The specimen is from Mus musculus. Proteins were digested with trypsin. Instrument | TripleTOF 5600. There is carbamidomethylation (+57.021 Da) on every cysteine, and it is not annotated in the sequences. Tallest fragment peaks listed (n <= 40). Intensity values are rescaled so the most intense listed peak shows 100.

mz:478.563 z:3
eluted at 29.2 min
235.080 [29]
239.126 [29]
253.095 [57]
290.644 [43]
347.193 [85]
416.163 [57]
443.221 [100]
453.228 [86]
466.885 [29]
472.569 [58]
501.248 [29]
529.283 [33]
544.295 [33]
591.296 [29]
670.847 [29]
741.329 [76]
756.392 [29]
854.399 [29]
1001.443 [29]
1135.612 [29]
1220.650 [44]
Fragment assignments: 443.221: y3 +HMR, 290.644: y4++ +H, 347.193: y5++ +L, 453.228: y7++ +PD, 591.296: y9++ +YL, 253.095: b2 +DH, 416.163: b3 +Y, 741.329: b6 +LPD, 854.399: b7 +L, 501.248: y8-NH3++, 235.080: b2-H2O, 472.569: parent-H2O+++
Best hit: DHYLPDLHHMR (prob. 99%)
PTMs: none; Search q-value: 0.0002; Protein: Laminin subunit alpha-5 (Lama5, Q61001); Protein positions: 870-880; Organism: Mus musculus; Neutral mass: 1432.667 Da; Order taken from the database: D1-H2, P5-D6, H9-R11